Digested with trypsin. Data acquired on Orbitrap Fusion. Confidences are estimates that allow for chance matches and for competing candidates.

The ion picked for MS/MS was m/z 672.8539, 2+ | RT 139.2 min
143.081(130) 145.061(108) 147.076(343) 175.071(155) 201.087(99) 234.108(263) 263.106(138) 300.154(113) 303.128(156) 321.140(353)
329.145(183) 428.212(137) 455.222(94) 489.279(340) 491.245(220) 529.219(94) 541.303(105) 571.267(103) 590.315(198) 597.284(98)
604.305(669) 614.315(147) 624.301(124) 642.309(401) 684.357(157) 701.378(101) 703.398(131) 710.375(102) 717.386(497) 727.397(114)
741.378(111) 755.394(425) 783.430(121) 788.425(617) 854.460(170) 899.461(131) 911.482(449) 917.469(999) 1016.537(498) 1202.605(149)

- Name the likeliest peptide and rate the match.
  - AAAEEGLLVGISSGA - almost certain

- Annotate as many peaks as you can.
  - b10, 911.482
- b8, 755.394
- b7, 642.309
- y4, 321.140
- y2, 147.076
- y3, 234.108
- y6, 491.245
- y7, 590.315
- b9, 854.460
- y4-H2O, 303.128
- a7, 614.315
- y8, 703.398
- b2, 143.081
- b7-H2O, 624.301
- a8, 727.397
- int EGL, 300.154
- b6, 529.219

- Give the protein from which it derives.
  Cysteine synthase (cysK1, A0A6N2T9T1), residues 255 to 269 (shared; other genes: 2).